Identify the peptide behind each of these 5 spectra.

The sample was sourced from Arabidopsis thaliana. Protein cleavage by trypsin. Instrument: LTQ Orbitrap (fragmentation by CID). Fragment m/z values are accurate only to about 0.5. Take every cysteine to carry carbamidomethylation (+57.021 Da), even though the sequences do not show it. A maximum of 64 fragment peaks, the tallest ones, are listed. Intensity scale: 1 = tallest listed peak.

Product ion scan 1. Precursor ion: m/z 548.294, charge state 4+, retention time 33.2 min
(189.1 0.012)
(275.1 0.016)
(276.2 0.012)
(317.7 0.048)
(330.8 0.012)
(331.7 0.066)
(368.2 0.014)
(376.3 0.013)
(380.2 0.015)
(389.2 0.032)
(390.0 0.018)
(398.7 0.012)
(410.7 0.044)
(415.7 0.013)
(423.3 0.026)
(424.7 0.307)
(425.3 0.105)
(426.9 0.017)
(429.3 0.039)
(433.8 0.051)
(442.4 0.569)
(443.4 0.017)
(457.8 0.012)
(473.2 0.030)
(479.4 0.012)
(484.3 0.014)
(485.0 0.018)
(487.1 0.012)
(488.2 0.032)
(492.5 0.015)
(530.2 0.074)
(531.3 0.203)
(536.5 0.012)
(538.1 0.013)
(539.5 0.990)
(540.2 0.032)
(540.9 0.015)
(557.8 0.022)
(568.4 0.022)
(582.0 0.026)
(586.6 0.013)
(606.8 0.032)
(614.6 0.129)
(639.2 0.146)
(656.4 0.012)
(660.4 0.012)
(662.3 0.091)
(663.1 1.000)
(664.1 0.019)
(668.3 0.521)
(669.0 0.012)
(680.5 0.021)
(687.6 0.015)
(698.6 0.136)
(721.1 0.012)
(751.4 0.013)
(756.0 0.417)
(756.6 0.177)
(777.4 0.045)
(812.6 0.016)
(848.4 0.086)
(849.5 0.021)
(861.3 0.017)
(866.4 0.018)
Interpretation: GMSPPPLDAPLSIIEKDPNAK
Confidence in the match: 0.99
Modifications: none | Observed mass: 2189.147 Da
Interpreted peaks:
m/z 429.3: y4
m/z 557.8: y10++
m/z 614.6: y11++
m/z 663.1: y12++
m/z 442.4: y12+++
m/z 698.6: y13++
m/z 756.0: y14++
m/z 606.8: y17+++
m/z 668.3: y19+++
m/z 680.5: b7
m/z 777.4: b8-H2O
m/z 848.4: b9-H2O
m/z 473.2: b10-H2O++
m/z 639.2: b13++ or y18+++
m/z 662.3: b7-H2O or y19-H2O+++
m/z 849.5: b9-H2O isotope

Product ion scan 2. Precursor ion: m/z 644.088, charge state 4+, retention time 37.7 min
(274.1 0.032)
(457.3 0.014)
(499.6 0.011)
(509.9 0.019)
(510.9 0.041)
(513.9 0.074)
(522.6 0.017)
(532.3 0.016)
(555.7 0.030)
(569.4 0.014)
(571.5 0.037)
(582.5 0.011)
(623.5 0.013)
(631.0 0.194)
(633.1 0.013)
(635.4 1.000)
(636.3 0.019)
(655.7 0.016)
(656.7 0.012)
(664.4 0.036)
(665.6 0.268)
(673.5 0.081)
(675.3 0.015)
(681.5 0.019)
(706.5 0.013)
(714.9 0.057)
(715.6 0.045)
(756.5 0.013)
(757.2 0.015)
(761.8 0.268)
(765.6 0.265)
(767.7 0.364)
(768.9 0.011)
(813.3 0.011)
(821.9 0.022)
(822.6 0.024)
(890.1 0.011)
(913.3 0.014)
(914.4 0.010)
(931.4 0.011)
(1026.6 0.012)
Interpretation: DGTPFWNLLTVTPIKDDQGNTIK
Confidence in the match: 0.90
Modifications: none | Observed mass: 2572.323 Da
Interpreted peaks:
m/z 665.6: y12++
m/z 714.9: y13++
m/z 765.6: y14++
m/z 510.9: y14+++
m/z 821.9: y15++
m/z 767.7: y20+++
m/z 274.1: b3
m/z 673.5: b12++
m/z 664.4: b12-H2O++
m/z 761.8: y20-H2O+++ or y20-NH3+++

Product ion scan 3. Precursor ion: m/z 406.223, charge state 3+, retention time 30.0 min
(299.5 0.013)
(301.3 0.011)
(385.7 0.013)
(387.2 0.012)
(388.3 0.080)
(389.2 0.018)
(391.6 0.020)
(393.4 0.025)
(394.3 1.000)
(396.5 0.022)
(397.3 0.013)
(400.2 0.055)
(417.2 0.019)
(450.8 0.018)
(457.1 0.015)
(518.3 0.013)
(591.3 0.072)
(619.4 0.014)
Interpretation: QGIDLATTLER
Confidence in the match: 0.90
Modifications: none | Observed mass: 1215.647 Da
Interpreted peaks:
m/z 393.4: y7-H2O++
m/z 391.6: b8-H2O++

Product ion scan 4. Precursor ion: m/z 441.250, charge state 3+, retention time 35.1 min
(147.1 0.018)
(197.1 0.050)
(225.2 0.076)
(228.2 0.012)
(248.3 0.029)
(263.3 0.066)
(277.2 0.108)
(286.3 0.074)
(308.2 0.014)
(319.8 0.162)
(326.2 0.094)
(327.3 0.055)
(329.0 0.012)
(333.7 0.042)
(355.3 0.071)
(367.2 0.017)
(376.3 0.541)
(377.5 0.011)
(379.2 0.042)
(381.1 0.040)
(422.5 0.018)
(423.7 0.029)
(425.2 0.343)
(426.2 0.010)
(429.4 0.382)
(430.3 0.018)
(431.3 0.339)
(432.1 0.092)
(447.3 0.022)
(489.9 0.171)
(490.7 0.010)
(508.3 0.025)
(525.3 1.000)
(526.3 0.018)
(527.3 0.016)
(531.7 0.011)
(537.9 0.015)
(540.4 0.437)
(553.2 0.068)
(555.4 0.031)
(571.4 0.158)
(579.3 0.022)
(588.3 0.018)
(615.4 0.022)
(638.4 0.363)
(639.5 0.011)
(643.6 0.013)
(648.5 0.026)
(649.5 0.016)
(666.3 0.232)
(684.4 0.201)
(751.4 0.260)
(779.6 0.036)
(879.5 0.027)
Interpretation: EITVQLINYTK
Confidence in the match: 0.99
Modifications: none | Observed mass: 1320.728 Da
Interpreted peaks:
m/z 248.3: y2
m/z 525.3: y4
m/z 263.3: y4++
m/z 638.4: y5
m/z 319.8: y5++
m/z 751.4: y6
m/z 376.3: y6++
m/z 879.5: y7
m/z 489.9: y8++
m/z 540.4: y9++
m/z 571.4: b5
m/z 286.3: b5++
m/z 684.4: b6
m/z 508.3: y4-NH3
m/z 431.3: y7-H2O++
m/z 225.2: b2-H2O
m/z 326.2: b3-H2O
m/z 277.2: b5-H2O++
m/z 779.6: b7-H2O
m/z 447.3: b8-H2O++
m/z 579.3: b10-H2O++
m/z 526.3: y4 isotope
m/z 639.5: y5 isotope

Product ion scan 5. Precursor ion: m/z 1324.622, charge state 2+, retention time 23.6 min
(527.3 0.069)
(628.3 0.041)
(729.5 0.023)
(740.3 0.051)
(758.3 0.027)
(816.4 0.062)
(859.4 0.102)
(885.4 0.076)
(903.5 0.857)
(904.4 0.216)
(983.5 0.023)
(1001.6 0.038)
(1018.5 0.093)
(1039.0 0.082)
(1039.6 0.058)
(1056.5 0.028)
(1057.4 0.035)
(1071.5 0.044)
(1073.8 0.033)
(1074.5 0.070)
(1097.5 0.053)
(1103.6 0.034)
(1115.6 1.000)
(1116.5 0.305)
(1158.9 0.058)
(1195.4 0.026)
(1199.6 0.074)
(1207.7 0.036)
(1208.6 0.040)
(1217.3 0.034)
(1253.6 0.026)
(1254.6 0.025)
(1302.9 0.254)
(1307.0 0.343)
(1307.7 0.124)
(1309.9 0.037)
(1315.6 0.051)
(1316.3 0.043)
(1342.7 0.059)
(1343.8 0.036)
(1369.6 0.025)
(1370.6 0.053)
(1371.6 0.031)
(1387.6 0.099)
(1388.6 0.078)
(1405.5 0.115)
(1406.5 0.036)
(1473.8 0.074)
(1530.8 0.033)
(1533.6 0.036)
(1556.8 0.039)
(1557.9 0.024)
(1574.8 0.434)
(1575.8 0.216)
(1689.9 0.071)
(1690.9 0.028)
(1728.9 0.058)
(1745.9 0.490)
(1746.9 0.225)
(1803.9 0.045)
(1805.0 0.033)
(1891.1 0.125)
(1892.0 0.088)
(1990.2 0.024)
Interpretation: SQVQESVSNDTMVKPDSSTTPTPGR
Confidence in the match: 0.99
Modifications: none | Observed mass: 2647.229 Da
Interpreted peaks:
m/z 527.3: y5
m/z 628.3: y6
m/z 729.5: y7
m/z 816.4: y8
m/z 903.5: y9
m/z 1018.5: y10
m/z 1115.6: y11
m/z 1342.7: y13
m/z 1473.8: y14
m/z 1574.8: y15
m/z 1689.9: y16
m/z 1803.9: y17
m/z 1891.1: y18
m/z 1039.0: y20++
m/z 1103.6: y21++
m/z 1217.3: y23++
m/z 758.3: b7
m/z 1074.5: b10
m/z 1405.5: b13
m/z 1745.9: b16
m/z 885.4: y9-H2O
m/z 1001.6: y10-NH3
m/z 1097.5: y11-H2O
m/z 1556.8: y15-H2O
m/z 740.3: b7-H2O
m/z 1056.5: b10-H2O
m/z 1057.4: b10-NH3
m/z 1387.6: b13-H2O
m/z 1728.9: b16-NH3
m/z 904.4: y9 isotope
m/z 1116.5: y11 isotope
m/z 1343.8: y13 isotope
m/z 1406.5: b13 isotope
m/z 1557.9: y15-H2O isotope
m/z 1575.8: y15 isotope
m/z 1690.9: y16 isotope
m/z 1746.9: b16 isotope
m/z 1805.0: y17 isotope
m/z 1892.0: y18 isotope